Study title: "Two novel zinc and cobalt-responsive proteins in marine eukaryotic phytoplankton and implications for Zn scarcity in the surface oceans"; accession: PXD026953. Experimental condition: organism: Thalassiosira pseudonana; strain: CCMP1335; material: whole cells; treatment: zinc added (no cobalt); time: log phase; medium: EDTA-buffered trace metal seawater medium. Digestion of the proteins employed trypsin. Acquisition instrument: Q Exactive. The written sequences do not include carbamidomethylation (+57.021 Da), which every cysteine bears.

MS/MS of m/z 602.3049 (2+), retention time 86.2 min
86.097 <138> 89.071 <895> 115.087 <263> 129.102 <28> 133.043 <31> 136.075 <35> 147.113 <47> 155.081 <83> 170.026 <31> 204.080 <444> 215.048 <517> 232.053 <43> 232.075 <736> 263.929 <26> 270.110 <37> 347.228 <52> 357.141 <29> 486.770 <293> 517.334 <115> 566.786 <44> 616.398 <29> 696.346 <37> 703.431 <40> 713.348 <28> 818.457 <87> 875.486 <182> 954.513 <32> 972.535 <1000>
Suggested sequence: ACPGDSVGLSIK (confidence 99%)
Formula: C50H86N14O18S
Monoisotopic mass: 1202.5965 Da
Error: -1.1 ppm
Share of listed intensity explained: 64%
Source protein: Translation elongation factor alpha (THAPSDRAFT_41829, B8C995)
Protein positions: 310-321
Measured neutral mass: 1202.595 Da
Order taken from the database: G8-L9, S10-I11
Peaks accounted for: {"immonium L/I": 86.097, "y1-18": 129.102, "immonium C(cam)": 133.043, "y1": 147.113, "internal-PG": 155.081, "a2": 204.080, "b2": 232.075, "internal-PGD": 270.110, "y3": 347.228, "internal-PGDS": 357.141, "y10^2": 486.770, "y5": 517.334, "y11^2": 566.786, "y6": 616.398, "y7": 703.431, "y8": 818.457, "y9": 875.486, "y10": 972.535}